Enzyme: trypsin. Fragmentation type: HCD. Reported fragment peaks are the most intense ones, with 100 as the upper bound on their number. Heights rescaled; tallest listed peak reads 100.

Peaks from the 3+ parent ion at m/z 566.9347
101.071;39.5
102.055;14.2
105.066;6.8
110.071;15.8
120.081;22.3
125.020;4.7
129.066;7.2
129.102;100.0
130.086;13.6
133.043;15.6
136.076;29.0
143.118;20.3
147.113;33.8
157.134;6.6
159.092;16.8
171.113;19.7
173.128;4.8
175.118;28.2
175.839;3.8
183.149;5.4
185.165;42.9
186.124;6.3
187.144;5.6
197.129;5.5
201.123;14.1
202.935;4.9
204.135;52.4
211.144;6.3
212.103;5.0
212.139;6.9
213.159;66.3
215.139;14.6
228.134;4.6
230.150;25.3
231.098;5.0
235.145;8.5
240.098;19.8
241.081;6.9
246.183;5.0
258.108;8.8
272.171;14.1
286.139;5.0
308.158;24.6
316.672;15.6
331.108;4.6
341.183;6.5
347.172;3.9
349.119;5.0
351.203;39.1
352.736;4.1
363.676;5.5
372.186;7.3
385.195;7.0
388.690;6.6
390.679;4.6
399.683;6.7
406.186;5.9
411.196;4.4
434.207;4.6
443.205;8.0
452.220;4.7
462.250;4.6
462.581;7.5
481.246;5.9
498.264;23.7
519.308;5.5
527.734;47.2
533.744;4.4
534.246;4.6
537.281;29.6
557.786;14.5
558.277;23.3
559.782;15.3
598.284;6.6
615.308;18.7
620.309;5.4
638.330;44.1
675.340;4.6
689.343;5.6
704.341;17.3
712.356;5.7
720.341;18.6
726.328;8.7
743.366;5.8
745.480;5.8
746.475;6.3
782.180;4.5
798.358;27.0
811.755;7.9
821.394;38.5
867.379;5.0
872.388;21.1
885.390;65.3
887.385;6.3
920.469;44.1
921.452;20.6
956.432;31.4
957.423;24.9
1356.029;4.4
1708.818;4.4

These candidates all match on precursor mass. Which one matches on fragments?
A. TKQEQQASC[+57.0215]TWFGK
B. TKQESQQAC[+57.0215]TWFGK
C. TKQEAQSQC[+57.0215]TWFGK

A, TKQEQQASC[+57.0215]TWFGK. Matched b and y ion counts: 15 for A, 8 for B and 8 for C.

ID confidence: 0.99
Ions assigned: 147.11 y1 | 204.14 y2 | 351.20 y3 | 537.28 y4 | 638.33 y5 | 798.36 y6 | 399.68 y6^2+ | 885.39 y7 | 443.21 y7^2+ | 956.43 y8 | 230.15 b2 | 615.31 b5 | 308.16 b5^2+ | 743.37 b6 | 372.19 b6^2+ | 129.10 y1-H2O | 130.09 y1-NH3 | 186.12 y2-H2O | 390.68 y6-H2O^2+ | 867.38 y7-H2O | 533.74 y9-H2O^2+ | 212.14 b2-H2O | 341.18 b3-NH3 | 598.28 b5-NH3 | 363.68 b6-NH3^2+ | 331.11 internal-SC[+57.0215]T-H2O | 349.12 internal-SC[+57.0215]T | 101.07 Imm-Q | 102.06 Imm-E | 120.08 Imm-F | 133.04 Imm-C(cam) | 159.09 Imm-W | 534.25 y9-H2O^2+ 13C